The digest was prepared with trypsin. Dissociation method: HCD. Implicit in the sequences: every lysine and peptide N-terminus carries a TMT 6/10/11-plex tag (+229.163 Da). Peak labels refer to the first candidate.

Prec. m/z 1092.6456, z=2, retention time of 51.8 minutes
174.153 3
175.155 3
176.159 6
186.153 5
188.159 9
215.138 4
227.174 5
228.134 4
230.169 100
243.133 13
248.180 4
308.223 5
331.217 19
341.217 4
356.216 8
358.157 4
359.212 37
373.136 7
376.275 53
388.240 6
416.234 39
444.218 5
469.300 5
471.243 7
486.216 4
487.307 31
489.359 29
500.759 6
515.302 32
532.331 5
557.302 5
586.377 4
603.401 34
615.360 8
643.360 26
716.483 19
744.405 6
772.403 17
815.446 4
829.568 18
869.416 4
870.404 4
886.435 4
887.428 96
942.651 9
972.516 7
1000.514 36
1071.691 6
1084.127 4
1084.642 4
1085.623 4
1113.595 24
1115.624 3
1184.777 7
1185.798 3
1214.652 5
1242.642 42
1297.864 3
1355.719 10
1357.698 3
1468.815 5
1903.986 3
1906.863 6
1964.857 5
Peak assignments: 376.275 is y1 +K, 489.359 is y2 +L, 603.401 is y3 +N, 716.483 is y4 +L, 829.568 is y5 +L, 942.651 is y6 +I, 1071.691 is y7 +E, 1184.777 is y8 +L, 1297.864 is y9 +I, 359.212 is b1 +E, 416.234 is b2 +G, 515.302 is b3 +V, 643.360 is b4 +Q, 772.403 is b5 +E, 887.428 is b6 +D, 1000.514 is b7 +I, 1113.595 is b8 +L, 1242.642 is b9 +E, 1355.719 is b10 +I, 1468.815 is b11 +L, 586.377 is y3-NH3, 869.416 is b6-H2O, 870.404 is b6-NH3, 331.217 is a1, 388.240 is a2, 487.307 is a3, 744.405 is a5, 972.516 is a7, 1214.652 is a9, 1084.127 is p-NH3^2+, 215.138 is internal LE-CO, 227.174 is internal IL, 228.134 is internal VQ, 243.133 is internal LE, 341.217 is internal LLN, 356.216 is internal ILE, 373.136 is internal QED, 469.300 is internal ILEI, 471.243 is internal EDIL, 486.216 is internal QEDI, 230.169 is cleaved tag
Best match: EGVQEDILEILLNLK
Posterior probability: 90%
Elemental formula: C93[13C]8H172N20[15N]2O30 | Calculated mass: 2183.2819 Da | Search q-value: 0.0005 | Observed mass: 2183.277 Da | Stretches of unproven order: none